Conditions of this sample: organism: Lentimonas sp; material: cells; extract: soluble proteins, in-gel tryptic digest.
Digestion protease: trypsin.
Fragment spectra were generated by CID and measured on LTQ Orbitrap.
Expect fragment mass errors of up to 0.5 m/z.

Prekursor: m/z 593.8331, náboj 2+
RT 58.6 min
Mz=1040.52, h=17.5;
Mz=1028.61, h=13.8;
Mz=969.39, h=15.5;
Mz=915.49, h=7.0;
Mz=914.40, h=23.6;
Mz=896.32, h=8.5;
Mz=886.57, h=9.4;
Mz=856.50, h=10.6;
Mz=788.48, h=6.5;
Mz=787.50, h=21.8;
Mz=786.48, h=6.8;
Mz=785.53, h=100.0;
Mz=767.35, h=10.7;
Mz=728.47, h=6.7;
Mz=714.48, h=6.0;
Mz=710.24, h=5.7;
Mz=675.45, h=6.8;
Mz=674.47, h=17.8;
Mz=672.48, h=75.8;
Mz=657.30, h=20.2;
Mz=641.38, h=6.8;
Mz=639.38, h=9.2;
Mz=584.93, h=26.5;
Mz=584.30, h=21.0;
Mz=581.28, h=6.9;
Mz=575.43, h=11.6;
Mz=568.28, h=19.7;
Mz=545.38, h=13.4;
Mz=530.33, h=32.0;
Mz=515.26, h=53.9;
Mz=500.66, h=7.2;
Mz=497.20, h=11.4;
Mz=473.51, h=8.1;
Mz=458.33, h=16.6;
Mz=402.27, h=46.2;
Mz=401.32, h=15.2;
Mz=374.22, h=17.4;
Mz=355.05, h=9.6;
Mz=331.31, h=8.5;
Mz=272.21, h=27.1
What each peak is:
y3 331.31
y4 402.27
y6 530.33
y8 672.48
y9 785.53
y11 1028.61
b5 515.26
b7 657.30
b8 714.48
b10 856.50
b11 969.39
b12 1040.52
b5-H2O 497.20
b6-H2O 568.28
b7-H2O 639.38
b9-H2O 767.35
a4 374.22
p-H2O^2 584.93
y9 iso1 786.48
Proposed peptide: SAGWIAAGAALAK (99%)
Precursor mass error: +0.9 ppm
Bonds covered: 9 of 12
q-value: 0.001
Measured neutral mass: 1185.652 Da
Residues whose order the peaks leave open: S1-A2, G3-W4